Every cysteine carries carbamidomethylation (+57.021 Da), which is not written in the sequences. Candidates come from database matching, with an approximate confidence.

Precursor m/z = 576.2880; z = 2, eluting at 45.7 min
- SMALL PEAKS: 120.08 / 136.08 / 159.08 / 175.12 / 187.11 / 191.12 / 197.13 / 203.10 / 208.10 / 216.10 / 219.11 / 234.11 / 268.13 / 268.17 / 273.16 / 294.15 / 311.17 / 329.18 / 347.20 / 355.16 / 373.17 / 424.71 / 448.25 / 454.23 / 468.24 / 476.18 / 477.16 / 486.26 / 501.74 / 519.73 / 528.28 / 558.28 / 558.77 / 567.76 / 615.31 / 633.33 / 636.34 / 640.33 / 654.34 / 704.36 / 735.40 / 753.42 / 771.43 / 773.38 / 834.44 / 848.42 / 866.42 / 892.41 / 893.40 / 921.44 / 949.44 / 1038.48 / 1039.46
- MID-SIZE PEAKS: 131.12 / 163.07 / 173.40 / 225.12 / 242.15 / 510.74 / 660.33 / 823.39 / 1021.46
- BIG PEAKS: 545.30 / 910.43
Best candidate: LQSYDPTTAR (high)
Elemental formula: C49H78N14O18 | Monoisotopic mass: 1150.5619 Da | Error: -0.4 ppm | Share of listed intensity explained: 65% | Backbone bonds with an ion: 8 of 9 | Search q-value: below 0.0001 | Protein's organism: Ferrimicrobium acidiphilum | Order taken from the database: T8-A9
Peak labels: 175.12 is y1+, 347.20 is y3+, 448.25 is y4+, 545.30 is y5+, 273.16 is y5++, 660.33 is y6+, 823.39 is y7+, 910.43 is y8+, 1038.48 is y9+, 242.15 is b2+, 329.18 is b3+, 528.28 is y5-NH3+, 892.41 is y8-H2O+, 893.40 is y8-NH3+, 1021.46 is y9-NH3+, 510.74 is y9-H2O++, 225.12 is b2-NH3+, 311.17 is b3-H2O+, 203.10 is internal-TT, 216.10 is internal-QS, 136.08 is immonium Y

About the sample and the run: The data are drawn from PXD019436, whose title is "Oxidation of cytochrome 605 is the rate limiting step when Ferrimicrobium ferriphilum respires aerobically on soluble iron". Derived from Ferrimicrobium acidiphilum DSM 19497. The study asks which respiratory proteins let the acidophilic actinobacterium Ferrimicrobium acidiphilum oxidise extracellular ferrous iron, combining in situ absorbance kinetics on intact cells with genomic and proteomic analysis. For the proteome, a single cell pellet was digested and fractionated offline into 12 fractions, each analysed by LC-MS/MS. Sample details: run type: fraction series; strain: DSM 19497; material: cells; fraction: basic reverse phase fraction 01. Digestion of the proteins employed trypsin. The mass spectrometer used was Orbitrap Fusion, with HCD as the fragmentation method.